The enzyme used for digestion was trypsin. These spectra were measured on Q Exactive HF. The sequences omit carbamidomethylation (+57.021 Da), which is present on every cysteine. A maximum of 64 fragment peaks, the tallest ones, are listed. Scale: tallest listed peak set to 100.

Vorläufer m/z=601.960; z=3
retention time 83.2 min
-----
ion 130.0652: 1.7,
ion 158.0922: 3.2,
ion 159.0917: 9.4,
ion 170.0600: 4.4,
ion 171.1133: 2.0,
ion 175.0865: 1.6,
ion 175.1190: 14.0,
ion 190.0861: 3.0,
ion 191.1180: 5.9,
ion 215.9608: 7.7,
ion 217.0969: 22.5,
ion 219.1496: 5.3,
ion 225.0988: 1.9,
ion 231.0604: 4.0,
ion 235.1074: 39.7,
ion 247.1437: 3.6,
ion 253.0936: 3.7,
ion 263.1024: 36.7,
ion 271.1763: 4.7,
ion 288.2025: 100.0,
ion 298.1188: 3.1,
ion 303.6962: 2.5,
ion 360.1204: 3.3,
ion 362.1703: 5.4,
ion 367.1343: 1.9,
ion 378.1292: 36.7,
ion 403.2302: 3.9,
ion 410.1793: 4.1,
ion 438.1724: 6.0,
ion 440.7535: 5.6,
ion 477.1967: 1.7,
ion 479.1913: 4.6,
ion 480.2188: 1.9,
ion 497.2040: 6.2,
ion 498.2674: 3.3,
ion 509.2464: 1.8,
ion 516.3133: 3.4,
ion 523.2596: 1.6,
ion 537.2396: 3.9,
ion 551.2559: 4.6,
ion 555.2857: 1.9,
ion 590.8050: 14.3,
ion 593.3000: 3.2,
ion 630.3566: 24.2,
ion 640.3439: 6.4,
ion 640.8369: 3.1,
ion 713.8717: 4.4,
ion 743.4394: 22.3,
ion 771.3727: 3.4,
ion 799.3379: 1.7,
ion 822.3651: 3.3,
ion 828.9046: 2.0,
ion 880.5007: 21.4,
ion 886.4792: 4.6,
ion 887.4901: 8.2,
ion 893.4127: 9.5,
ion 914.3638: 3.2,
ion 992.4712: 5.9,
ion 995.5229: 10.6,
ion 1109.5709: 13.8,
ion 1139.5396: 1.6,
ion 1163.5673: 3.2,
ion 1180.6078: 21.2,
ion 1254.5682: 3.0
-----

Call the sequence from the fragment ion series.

At charge 3+, a precursor m/z of 601.960 gives a neutral mass of 1802.858 Da.

Take water plus a proton (19.018) as the start and read the y series from the C-terminus:
y1 175.1190: +156.1012 = R
y2 288.2025: +113.0835 = L/I
y3 403.2302: +115.0277 = D
y4 516.3133: +113.0831 = L/I
y5 630.3566: +114.0433 = N
y6 743.4394: +113.0828 = L/I
y7 880.5007: +137.0613 = H
y8 995.5229: +115.0222 = D
y9 1109.5709: +114.0480 = N
y10 1180.6078: +71.0369 = A
The whole peptide (MH+) lies 623.26 above the last y ion, matching residues not identified by this step

b ladder as read from the N-terminus, with a proton (1.007) as the base:
b2 263.1024: +262.0951 = a gap that fits D + F, or M + M (order open)
b3 378.1292: +115.0268 = D

Across the two ladders, b 378.1292 to the complement of y 1180.6078: 246.14 = a gap that fits F + V (order open)

Putting the steps together: {262.0951}D{246.14}ANDHLNLDLR. This is not a full sequence. Leu and Ile weigh the same, so both are written L.

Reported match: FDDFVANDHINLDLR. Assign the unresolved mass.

FD accounts for the 262.0951 gap (calc. 262.095).
FV accounts for the 246.14 gap (calc. 246.137).
Its calculated mass is 1802.859 Da, and the precursor gives 1802.858.

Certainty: 99%
Fragment matches: 158.0922 y1-NH3, 171.1133 int. VA, 175.1190 y1, 219.1496 int. FV-CO, 225.0988 int. DH-CO, 231.0604 int. DD, 235.1074 a2, 247.1437 int. FV, 253.0936 int. DH, 263.1024 b2, 271.1763 y2-NH3, 288.2025 y2, 360.1204 b3-H2O, 362.1703 int. DFV, 367.1343 int. NDH, 378.1292 b3, 403.2302 y3, 438.1724 int. ANDH, 440.7535 y7 2+, 477.1967 int. DDFV, 480.2188 int. NDHI, 498.2674 y8 2+, 516.3133 y4, 555.2857 y9 2+, 590.8050 y10 2+, 630.3566 y5, 640.3439 y11 2+, 713.8717 y12 2+, 743.4394 y6, 828.9046 y14 2+, 880.5007 y7, 995.5229 y8, 1109.5709 y9, 1180.6078 y10